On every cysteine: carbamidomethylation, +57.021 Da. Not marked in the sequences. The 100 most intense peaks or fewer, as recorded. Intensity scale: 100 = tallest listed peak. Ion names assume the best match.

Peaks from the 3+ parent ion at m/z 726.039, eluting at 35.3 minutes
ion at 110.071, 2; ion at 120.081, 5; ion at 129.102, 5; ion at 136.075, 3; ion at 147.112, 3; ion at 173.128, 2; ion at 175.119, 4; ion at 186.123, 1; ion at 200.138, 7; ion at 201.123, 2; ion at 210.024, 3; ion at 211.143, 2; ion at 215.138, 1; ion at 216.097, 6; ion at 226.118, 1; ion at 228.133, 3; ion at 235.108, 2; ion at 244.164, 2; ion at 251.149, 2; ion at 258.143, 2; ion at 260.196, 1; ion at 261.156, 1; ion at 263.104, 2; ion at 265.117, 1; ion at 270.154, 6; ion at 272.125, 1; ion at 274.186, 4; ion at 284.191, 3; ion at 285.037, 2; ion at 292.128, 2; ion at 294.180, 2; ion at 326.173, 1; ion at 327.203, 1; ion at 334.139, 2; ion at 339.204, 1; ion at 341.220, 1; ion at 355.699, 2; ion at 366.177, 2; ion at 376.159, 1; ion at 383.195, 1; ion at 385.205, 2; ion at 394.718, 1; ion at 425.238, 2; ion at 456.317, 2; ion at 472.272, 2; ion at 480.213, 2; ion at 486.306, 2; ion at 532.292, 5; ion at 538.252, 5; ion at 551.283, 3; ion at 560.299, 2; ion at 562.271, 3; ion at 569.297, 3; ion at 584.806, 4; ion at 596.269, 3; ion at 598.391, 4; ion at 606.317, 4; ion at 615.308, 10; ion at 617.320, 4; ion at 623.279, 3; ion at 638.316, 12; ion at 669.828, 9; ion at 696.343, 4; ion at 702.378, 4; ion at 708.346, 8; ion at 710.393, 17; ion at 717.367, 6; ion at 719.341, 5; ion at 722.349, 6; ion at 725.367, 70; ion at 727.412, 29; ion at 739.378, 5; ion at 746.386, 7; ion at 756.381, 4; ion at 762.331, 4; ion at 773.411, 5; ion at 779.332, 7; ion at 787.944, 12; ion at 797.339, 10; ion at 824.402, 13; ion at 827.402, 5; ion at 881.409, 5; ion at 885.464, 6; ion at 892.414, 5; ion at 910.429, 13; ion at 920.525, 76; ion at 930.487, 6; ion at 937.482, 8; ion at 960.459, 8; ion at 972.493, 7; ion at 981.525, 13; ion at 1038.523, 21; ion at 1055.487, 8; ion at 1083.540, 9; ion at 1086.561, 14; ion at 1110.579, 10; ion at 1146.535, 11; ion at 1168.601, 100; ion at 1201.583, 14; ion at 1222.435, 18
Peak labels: 175.12 y(1) +R, 274.19 y(2) +V, 623.28 y(5) +AM[Dioxidation]D, 722.35 y(6) +V, 972.49 y(8) +HI, 1168.60 y(10) +PV, 584.81 y(10)(2+), 216.10 b(2) +SQ, 892.41 b(8)-17, 334.14 VAM[Dioxidation] internal, 110.07 imm H, 136.08 imm Y
Assignment: SQLTSTYQVPVHIVAM[Dioxidation]DVR (weak, 40%) or something else (weak, 60%)

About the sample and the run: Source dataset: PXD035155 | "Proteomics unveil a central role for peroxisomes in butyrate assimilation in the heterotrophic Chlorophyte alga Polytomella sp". Source species: Polytomella sp. SAG 198.80. Sample conditions: strain: SAG 198.80; material: cells; medium: HBP medium with butyrate (1 gC/L); time: exponential growth phase. Proteins were proteolysed with trypsin. Mass spectrometer: Q Exactive HF.